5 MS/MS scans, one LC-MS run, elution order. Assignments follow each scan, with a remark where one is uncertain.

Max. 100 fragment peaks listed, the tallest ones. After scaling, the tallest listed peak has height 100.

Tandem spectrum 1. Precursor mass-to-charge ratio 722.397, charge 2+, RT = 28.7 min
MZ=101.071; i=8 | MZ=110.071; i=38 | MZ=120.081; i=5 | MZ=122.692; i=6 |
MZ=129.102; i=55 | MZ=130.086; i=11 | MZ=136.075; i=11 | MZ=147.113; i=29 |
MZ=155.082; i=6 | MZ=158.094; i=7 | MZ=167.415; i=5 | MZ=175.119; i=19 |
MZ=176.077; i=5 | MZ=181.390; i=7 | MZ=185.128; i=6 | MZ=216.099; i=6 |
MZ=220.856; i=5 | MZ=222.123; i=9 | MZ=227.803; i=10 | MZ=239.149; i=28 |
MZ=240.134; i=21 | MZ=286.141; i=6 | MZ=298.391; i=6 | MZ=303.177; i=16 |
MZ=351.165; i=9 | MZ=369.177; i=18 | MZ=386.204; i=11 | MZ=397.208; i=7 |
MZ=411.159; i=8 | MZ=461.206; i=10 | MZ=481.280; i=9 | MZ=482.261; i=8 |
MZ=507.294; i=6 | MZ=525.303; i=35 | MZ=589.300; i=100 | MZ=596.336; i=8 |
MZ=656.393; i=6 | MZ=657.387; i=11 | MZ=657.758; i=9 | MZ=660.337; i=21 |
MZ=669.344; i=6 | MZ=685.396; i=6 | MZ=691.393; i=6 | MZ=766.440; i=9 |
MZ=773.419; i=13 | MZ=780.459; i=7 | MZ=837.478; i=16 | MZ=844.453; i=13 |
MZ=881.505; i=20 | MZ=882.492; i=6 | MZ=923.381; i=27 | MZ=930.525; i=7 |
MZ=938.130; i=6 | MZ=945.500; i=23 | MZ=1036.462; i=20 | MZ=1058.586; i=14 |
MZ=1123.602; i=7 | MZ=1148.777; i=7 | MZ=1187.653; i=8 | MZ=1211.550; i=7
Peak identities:
* 147.113 = y1 +K
* 589.300 = y5
* 660.337 = y6 +A
* 773.419 = y7 +L
* 844.453 = y8 +A
* 945.500 = y9 +T
* 1058.586 = y10 +I
* 1187.653 = y11 +E
* 386.204 = b3 +QKE
* 525.303 = b10++
* 129.102 = y1-H2O
* 130.086 = y1-NH3
* 596.336 = y6-CH4SO
* 780.459 = y8-CH4SO
* 881.505 = y9-CH4SO
* 239.149 = b2-H2O
* 240.134 = b2-NH3
* 369.177 = b3-NH3
* 481.280 = b4-H2O
* 482.261 = b4-NH3
* 766.440 = b7-H2O
* 837.478 = b8-H2O
* 101.071 = a1
* 185.128 = internal AL
Proposed peptides:
* QKEITALAPPTM(ox)K [very high]
Observed mass: 1442.779 Da

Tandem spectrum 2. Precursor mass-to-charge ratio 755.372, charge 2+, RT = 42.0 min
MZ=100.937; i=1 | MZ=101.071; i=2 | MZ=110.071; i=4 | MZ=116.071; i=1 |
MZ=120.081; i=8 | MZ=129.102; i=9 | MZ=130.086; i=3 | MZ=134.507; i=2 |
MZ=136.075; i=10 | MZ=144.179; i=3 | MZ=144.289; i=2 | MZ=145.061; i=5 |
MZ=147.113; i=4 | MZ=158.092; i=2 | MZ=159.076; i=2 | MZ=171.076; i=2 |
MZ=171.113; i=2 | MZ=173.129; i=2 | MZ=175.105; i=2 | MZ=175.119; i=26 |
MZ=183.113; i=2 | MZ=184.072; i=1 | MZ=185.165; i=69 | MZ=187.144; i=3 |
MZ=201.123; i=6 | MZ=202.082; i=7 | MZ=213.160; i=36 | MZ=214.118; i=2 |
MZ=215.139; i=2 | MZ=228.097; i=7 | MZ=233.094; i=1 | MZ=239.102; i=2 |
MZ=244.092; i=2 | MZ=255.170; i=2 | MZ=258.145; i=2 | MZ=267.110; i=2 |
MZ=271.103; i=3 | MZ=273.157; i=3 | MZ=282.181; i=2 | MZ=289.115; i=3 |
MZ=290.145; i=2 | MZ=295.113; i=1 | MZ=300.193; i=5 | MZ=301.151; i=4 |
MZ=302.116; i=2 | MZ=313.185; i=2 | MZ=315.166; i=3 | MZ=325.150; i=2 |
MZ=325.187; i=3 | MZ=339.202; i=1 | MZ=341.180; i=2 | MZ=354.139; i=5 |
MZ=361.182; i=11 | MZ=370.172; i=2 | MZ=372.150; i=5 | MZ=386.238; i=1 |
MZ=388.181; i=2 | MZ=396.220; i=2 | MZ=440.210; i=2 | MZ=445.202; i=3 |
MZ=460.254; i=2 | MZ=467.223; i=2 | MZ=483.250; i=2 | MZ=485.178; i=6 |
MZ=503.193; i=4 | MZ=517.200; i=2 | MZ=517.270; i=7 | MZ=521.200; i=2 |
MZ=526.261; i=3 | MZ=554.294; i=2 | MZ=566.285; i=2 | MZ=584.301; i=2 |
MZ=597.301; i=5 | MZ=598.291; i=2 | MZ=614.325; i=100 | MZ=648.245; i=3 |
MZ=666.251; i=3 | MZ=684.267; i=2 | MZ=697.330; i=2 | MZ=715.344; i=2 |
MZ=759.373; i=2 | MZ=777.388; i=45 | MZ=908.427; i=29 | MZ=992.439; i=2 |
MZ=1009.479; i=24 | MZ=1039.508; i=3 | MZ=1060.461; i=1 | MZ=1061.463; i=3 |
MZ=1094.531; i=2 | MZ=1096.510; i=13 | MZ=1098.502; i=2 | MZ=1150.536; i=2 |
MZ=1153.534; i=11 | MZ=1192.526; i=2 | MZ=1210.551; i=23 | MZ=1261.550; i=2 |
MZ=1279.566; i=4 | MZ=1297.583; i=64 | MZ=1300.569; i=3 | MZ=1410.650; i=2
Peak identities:
* 175.119 = y1 +R
* 290.145 = y2 +D
* 460.254 = y4 +LG
* 517.270 = y5 +G
* 614.325 = y6 +P
* 908.427 = y8 +M(ox)F
* 1009.479 = y9 +T
* 1096.510 = y10 +S
* 1153.534 = y11 +G
* 1210.551 = y12 +G
* 1297.583 = y13 +S
* 213.160 = b2 +VL
* 300.193 = b3 +S
* 158.092 = y1-NH3
* 597.301 = y6-NH3
* 992.439 = y9-NH3
* 1279.566 = y13-H2O
* 697.330 = y14-NH3++
* 282.181 = b3-H2O
* 339.202 = b4-H2O
* 396.220 = b5-H2O
* 483.250 = b6-H2O
* 584.301 = b7-H2O
* 185.165 = a2
* 145.061 = internal SG
* 171.113 = internal GL
* 173.129 = internal LS-CO
* 183.113 = internal LS-H2O
* 184.072 = internal SGG-H2O
* 201.123 = internal LS
* 202.082 = internal SGG
* 258.145 = internal LSG
* 289.115 = internal SGGS
* 295.113 = internal M(ox)F
* 315.166 = internal LSGG
* 325.187 = internal PGLG
* 440.210 = internal PGLGD
* 120.081 = imm. F
Proposed peptides:
* VLSGGSTM(ox)FPGLGDR [moderate]
* VLSGGSTMFP(ox)GLGDR [very low]
The doubt is over which residue is modified.
Observed mass: 1508.729 Da

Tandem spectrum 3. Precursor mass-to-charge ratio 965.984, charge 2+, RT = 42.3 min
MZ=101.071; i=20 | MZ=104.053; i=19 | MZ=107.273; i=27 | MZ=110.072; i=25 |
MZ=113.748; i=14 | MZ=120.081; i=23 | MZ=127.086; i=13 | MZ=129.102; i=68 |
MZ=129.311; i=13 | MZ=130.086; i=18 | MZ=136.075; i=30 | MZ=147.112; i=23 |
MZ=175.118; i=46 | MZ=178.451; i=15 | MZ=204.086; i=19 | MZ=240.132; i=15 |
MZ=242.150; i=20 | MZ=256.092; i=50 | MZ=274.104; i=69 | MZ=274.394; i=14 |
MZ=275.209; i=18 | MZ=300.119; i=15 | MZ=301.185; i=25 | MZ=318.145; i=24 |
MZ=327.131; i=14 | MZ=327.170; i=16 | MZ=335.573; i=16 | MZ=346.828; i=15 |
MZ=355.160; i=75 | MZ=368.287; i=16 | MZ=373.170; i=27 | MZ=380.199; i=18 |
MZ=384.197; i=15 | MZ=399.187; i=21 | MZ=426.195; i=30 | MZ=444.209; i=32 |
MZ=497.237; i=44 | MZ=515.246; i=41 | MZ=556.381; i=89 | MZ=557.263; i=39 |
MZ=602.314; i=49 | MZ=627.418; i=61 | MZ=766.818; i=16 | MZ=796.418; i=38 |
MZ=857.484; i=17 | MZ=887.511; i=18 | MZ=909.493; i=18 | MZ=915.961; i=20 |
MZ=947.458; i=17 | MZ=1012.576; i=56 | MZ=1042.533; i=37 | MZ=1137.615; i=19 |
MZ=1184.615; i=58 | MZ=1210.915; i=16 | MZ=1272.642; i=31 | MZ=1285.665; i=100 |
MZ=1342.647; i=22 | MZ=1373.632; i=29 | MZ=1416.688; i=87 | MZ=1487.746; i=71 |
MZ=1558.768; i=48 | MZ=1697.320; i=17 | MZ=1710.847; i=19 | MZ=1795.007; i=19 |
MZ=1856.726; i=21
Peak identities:
* 147.112 = y1 +K
* 275.209 = y2 +K
* 556.381 = y5 +PAL
* 627.418 = y6 +A
* 1012.576 = y10
* 1184.615 = y12 +GD
* 1285.665 = y13 +T
* 1487.746 = y15 +AM
* 444.209 = b4
* 515.246 = b5 +A
* 129.102 = y1-H2O
* 130.086 = y1-NH3
* 426.195 = b4-H2O
* 497.237 = b5-H2O
* 240.132 = internal APA
* 256.092 = internal TGD-H2O
* 274.104 = internal TGD
* 355.160 = internal DAPA
* 104.053 = imm. M
Proposed peptides:
* NEISAMTGDGVNDAPALKK [very high]
Observed mass: 1929.953 Da

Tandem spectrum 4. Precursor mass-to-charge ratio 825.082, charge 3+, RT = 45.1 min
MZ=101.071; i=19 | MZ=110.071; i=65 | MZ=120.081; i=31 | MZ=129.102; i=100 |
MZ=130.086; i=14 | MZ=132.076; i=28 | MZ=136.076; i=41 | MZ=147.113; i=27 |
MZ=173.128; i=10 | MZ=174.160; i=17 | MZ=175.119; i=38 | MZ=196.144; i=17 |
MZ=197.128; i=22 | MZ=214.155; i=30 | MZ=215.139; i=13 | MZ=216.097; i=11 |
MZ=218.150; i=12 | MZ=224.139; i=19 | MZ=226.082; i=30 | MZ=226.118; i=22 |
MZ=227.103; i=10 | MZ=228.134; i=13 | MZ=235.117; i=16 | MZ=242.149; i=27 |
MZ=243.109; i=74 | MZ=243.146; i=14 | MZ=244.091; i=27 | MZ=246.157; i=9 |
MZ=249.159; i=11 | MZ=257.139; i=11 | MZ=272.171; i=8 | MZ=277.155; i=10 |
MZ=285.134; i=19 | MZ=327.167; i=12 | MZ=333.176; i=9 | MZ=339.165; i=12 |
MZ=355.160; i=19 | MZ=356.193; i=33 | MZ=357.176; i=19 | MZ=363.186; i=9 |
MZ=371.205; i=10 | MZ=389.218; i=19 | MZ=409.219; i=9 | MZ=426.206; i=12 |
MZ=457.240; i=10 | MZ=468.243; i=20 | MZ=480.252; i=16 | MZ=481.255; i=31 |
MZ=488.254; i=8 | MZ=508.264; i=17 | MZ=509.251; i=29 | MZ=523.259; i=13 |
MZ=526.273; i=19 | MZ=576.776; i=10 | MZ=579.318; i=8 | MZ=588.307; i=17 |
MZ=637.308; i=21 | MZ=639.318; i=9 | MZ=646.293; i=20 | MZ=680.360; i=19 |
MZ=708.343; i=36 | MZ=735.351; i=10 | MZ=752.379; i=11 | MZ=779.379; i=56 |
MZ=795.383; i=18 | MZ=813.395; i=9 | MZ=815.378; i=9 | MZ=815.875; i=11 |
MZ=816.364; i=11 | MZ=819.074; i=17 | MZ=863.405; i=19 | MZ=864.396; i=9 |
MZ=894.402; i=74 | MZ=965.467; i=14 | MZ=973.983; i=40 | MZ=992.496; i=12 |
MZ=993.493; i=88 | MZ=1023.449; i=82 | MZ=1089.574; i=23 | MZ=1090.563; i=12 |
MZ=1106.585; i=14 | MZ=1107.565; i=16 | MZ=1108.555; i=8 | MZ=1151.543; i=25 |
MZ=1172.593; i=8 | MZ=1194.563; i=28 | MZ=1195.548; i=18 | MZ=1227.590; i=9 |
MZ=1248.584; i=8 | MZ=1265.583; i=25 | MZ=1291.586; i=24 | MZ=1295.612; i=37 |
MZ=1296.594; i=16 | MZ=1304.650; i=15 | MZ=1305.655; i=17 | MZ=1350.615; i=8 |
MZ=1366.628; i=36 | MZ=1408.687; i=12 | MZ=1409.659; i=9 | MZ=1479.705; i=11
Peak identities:
* 175.119 = y1 +R
* 246.157 = y2 +A
* 409.219 = y3 +Y
* 523.259 = y4 +N
* 637.308 = y5 +N
* 708.343 = y6 +A
* 779.379 = y7 +A
* 894.402 = y8 +D
* 1023.449 = y9 +E
* 1151.543 = y10 +K
* 1265.583 = y11 +N
* 1366.628 = y12 +T
* 1479.705 = y13 +I
* 973.983 = y17++
* 1172.593 = y20++ +LFH
* 242.149 = b2 +QL
* 389.218 = b3 +F
* 526.273 = b4 +H
* 752.379 = b6 +PE
* 1106.585 = b9 +QLI
* 965.467 = y17-NH3++
* 224.139 = b2-H2O
* 371.205 = b3-H2O
* 508.264 = b4-H2O
* 509.251 = b4-NH3
* 735.351 = b6-NH3
* 863.405 = b7-NH3
* 488.254 = b8-H2O++
* 1089.574 = b9-NH3
* 1304.650 = b11-NH3
* 101.071 = a1
* 214.155 = a2
* 819.074 = prec-NH3+++
* 197.128 = internal IT-H2O
* 215.139 = internal IT
* 216.097 = internal TN
* 227.103 = internal PE
* 235.117 = internal HP
* 243.146 = internal NK
* 257.139 = internal FH-CO
* 285.134 = internal FH
* 355.160 = internal PEQ
* 468.243 = internal PEQL
* 110.071 = imm. H
* 120.081 = imm. F
* 136.076 = imm. Y
* 1305.655 = b11-NH3 iso1
Proposed peptides:
* QLFHPEQLITNKEDAANNYAR with an M+1 precursor [very high]
Observed mass: 2472.224 Da (M+1 peak)

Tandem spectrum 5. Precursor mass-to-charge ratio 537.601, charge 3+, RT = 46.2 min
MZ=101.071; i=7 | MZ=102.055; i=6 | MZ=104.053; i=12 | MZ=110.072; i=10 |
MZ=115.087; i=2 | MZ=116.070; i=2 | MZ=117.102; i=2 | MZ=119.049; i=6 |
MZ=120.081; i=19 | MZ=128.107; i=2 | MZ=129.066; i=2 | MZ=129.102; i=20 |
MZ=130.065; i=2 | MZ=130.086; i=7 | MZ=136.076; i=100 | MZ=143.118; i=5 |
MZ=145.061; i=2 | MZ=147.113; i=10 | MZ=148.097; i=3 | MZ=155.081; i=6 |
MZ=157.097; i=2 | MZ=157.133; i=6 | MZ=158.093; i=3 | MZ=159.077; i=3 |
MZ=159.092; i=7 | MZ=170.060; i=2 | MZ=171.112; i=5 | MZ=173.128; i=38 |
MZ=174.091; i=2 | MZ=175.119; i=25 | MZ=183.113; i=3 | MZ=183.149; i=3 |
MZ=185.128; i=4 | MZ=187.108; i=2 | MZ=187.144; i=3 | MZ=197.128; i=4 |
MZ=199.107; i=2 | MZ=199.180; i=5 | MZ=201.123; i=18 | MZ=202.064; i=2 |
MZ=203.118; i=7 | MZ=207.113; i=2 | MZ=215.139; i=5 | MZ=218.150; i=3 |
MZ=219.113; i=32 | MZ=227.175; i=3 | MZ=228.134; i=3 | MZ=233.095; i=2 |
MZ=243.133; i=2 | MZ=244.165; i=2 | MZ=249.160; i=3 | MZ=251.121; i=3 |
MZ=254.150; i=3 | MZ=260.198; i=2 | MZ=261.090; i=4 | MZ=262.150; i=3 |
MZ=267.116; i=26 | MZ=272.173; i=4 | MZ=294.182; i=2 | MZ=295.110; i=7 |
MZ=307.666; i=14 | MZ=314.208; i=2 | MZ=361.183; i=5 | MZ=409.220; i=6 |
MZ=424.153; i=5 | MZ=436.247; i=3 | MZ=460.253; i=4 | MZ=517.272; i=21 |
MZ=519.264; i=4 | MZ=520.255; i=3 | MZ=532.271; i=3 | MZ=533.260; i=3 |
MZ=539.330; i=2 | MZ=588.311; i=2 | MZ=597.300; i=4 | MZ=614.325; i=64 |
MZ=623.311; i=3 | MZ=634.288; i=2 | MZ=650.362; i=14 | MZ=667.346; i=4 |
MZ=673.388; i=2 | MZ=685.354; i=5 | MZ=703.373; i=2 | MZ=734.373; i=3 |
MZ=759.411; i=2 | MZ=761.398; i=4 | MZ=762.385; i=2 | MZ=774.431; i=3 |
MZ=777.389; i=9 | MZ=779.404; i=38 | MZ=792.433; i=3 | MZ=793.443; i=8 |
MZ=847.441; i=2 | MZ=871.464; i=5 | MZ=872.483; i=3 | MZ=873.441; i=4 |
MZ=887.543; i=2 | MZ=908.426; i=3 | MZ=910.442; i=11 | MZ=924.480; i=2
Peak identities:
* 175.119 = y1 +R
* 460.253 = y4 +LGD
* 517.272 = y5 +G
* 614.325 = y6 +P
* 307.666 = y6++
* 761.398 = y7 +F
* 908.426 = y8 +M(ox)
* 201.123 = b2 +TV
* 314.208 = b3 +L
* 158.093 = y1-NH3
* 597.300 = y6-NH3
* 183.113 = b2-H2O
* 685.354 = b8-H2O
* 173.128 = a2
* 228.134 = internal GLG
* 104.053 = imm. M
* 120.081 = imm. F
Proposed peptides:
* TVLSGGSTM(ox)FPGLGDR [very high]
Observed mass: 1609.781 Da

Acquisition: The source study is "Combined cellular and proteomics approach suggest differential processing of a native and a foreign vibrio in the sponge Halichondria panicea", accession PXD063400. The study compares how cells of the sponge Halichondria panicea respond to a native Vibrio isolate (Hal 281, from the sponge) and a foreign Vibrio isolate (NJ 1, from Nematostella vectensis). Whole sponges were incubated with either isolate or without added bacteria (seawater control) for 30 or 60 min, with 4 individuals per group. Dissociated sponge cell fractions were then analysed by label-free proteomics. Conditions of this sample: organism: Halichondria panicea; material: dissociated sponge cells. The peptides result from digestion with trypsin. MS2 spectra: HCD, acquired on Q Exactive Plus.